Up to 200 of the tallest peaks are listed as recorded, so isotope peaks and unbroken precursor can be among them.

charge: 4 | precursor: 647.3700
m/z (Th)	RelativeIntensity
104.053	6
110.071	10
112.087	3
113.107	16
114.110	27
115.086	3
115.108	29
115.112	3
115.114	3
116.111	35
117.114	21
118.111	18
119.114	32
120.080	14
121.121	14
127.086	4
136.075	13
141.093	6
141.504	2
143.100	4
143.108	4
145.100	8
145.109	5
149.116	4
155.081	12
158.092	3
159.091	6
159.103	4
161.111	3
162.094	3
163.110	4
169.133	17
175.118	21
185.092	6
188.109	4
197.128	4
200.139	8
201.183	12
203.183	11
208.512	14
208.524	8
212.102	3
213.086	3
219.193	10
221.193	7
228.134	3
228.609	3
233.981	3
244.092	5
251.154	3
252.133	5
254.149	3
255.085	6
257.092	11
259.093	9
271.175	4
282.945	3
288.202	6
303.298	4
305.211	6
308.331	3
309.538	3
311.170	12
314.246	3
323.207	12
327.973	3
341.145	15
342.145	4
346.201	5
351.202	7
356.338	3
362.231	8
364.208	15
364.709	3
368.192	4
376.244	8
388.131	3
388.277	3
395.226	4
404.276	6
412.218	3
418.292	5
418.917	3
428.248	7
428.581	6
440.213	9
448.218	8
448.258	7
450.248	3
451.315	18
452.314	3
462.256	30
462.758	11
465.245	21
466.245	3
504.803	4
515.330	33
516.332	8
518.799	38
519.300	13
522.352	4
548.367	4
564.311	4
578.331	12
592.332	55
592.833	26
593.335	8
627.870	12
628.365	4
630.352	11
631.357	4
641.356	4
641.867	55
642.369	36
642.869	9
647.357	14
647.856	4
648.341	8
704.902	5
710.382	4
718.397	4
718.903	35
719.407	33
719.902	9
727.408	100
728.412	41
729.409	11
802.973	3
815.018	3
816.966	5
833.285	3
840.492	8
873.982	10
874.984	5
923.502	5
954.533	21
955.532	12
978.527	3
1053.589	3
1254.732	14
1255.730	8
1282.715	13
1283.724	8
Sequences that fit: {"[+304.2054]-GPGRNHLFVPGPVNIPDQVIR": 0.99}
Modified residues: an iTRAQ 8-plex tag on the N-terminus
Molecular formula: C110[13C]7H188N35[15N]O30
Mass error: +0.5 ppm
Matched intensity: 75%
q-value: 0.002
Source protein: alanine--glyoxylate transaminase (CFC21_102501, A0A9R1M5L6)
Species: Triticum aestivum
Termini: one end was not made by the enzyme
Fragment ions: 727.408: y6, 592.332: b8^2, 641.867: b9^2, 728.412: y6 M+1, 518.799: b7^2, 642.369: b9^2 M+1, 116.111: reporter, 718.903: b11^2, 719.407: b11^2 M+1, 515.330: y4, 119.114: reporter, 462.256: b6^2, 115.108: reporter, 114.110: reporter, 592.833: b8^2 M+1, 465.245: internal PGPVN, 954.533: y8, 175.118: y1, 117.114: reporter, 118.111: reporter, 169.133: internal VP-28, 113.107: reporter, 364.208: y6^2, 341.145: internal PDQ, 1254.732: a9, 121.121: reporter, 1282.715: b9, 519.300: b7^2 M+1, 311.170: internal PVN, 578.331: internal PGPVNI, 955.532: y8 M+1, 155.081: internal PG, 630.352: y5, 462.758: b6^2 M+1, 729.409: y6 M+2, 110.071: imm H, 873.982: b14^2, 642.869: b9^2 M+2, 440.213: internal NIPD, 719.902: b11^2 M+2, 516.332: y4 M+1, 1255.730: a9 M+1, 1283.724: b9 M+1, 200.139: internal NI-28, 362.231: b1, 593.335: b8^2 M+2, 840.492: y7, 351.202: internal VPGP, 428.248: b9^3, 428.581: b9^3 M+1, 288.202: y2, 305.211: cleaved tag, 185.092: internal PD-28, 346.201: b7^3, 816.966: b13^2, 252.133: internal PGP, 923.502: b6, 244.092: internal DQ, 710.382: y6-17, 127.086: internal PG-28, 197.128: internal VP, 395.226: b8^3, 631.357: y5 M+1, 368.192: internal GPVN, 271.175: y2-17, 342.145: internal PDQ M+1, 213.086: internal PD, 115.112: reporter, 364.709: y6^2 M+1, 115.114: reporter, 466.245: internal PGPVN M+1, 254.149: internal VPG, 1053.589: y9, 112.087: imm R-17, 228.134: internal NI, 158.092: y1-17

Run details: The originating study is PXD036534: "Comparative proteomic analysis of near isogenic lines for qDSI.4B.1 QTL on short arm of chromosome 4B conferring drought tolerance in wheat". This one is from Triticum aestivum. Flag leaf protein extracted in SDS buffer, chloroform/methanol precipitated, trypsin digested, reduced/alkylated (TCEP/MMTS), iTRAQ 8-plex labelled and pooled; high-pH C18 fractionation into 12 fractions; nanoLC C18 on Q Exactive HF, data-dependent MS/MS. Experimental condition: strain: near-isogenic line pair qDSI.4B.1-8; material: flag leaf; time: 7 days after anthesis; fraction: 8. enzyme=trypsin. Measured on Q Exactive HF.